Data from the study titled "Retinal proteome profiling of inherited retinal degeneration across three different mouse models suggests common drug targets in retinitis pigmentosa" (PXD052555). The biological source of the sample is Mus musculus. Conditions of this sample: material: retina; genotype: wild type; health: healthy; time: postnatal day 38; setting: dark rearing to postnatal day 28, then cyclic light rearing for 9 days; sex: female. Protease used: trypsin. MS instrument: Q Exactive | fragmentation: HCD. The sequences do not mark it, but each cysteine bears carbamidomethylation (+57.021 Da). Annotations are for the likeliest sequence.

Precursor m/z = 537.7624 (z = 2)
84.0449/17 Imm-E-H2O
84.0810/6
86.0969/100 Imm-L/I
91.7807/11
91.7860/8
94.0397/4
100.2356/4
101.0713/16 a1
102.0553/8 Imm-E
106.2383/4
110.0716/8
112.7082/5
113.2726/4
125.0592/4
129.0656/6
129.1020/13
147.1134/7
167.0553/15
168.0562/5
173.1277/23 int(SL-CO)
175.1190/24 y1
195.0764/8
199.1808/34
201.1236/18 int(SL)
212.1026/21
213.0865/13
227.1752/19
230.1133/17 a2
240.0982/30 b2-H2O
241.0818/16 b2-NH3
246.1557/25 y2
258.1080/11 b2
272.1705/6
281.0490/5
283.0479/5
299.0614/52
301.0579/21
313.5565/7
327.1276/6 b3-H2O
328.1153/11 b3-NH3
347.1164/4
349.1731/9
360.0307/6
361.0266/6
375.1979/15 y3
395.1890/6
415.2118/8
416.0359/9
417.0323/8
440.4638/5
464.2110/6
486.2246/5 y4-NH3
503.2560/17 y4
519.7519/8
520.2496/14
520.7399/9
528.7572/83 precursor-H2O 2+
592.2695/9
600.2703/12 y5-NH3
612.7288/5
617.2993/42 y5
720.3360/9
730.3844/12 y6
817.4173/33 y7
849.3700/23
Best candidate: QESLNQEAR
Match probability: 99%
Other possibilities: none
Mods: none; Formula: C42H71N15O18; Explained intensity: 55%; Bond coverage: 7 of 8; Observed mass: 1073.510 Da; Residues whose order the peaks leave open: Q1-E2